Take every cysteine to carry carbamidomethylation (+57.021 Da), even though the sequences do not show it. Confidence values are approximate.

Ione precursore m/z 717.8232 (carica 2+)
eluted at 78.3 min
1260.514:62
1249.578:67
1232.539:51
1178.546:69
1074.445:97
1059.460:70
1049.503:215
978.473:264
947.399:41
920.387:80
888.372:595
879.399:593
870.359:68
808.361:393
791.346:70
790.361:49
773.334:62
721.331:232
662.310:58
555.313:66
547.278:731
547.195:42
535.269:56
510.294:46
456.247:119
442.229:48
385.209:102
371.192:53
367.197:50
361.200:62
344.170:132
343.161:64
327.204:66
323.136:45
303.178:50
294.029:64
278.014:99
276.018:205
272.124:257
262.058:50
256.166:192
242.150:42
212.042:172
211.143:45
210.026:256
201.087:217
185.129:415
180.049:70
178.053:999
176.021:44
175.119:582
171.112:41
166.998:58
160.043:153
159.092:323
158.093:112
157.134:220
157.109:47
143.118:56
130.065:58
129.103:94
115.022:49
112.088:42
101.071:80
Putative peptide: ETQREEDWWR, probability 0.99
PTMs: none | Monoisotopic mass: 1433.6324 Da | Mass error: -0.4 ppm | From protein: Large ribosomal subunit protein mL43 (LtaPh_3120200, A0A640KQ43) | Protein positions: 243-252 | Organism: Leishmania tarentolae | Residues the ladder does not order: E1-R4
Fragment matches:
  101.071 Q immonium
  112.088 R-NH3 immonium
  157.109 y_1-H2O+
  158.093 y_1-NH3+
  159.092 W immonium
  175.119 y_1+
  344.170 y_2-NH3+
  361.200 y_2+
  547.278 y_3+
  662.310 y_4+
  773.334 b_6+
  791.346 y_5+
  870.359 b_7-H2O+
  888.372 b_7+
  920.387 y_6+
  1059.460 y_7-NH3+
  1074.445 b_8+
  1232.539 a_9+
  1260.514 b_9+
Likely also present: ALAEAVASGEMTQR [z=2] - b_2+ 185.129, b_3+ 256.166, y_2+ 303.178, b_4+ 385.209, b_5+ 456.247, y_4+ 535.269, b_6+ 555.313, y_6+ 721.331, y_7+ 808.361, y_8+ 879.399, y_9+ 978.473, y_10+ 1049.503, y_11+ 1178.546, y_12+ 1249.578

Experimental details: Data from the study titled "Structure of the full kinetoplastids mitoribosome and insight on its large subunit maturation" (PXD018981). The study covers Leishmania tarentolae and Trypanosoma cruzi cruzi. The enzyme used for digestion was trypsin. Instrument | Q Exactive.